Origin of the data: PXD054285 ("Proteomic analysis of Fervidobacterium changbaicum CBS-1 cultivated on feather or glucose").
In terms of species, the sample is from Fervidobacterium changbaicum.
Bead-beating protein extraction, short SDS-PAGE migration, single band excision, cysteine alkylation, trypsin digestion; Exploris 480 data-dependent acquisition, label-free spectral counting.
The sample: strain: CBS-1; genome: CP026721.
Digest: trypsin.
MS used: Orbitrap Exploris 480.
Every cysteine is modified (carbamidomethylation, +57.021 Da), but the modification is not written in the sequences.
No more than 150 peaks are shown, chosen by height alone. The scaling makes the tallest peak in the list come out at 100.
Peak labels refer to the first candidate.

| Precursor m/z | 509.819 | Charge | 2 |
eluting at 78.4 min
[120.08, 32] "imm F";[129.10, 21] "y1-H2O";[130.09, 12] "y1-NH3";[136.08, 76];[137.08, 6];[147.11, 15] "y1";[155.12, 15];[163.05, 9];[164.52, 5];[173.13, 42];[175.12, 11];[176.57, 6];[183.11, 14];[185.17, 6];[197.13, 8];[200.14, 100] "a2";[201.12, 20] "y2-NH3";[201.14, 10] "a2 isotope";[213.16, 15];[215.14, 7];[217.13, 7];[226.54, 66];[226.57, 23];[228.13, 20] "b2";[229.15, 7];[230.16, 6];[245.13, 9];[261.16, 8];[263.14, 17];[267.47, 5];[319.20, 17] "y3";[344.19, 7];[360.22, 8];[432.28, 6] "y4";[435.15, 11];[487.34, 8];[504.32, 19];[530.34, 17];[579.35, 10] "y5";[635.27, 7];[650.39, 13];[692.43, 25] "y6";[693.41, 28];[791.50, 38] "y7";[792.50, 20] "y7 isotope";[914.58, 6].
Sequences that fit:
1) NIVIFLTAK - confident, 99%
Elemental formula: C49H83N11O12 | Intensity explained: 41% | Bond coverage: 6 of 8 | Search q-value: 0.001 | Neutral mass: 1017.623 Da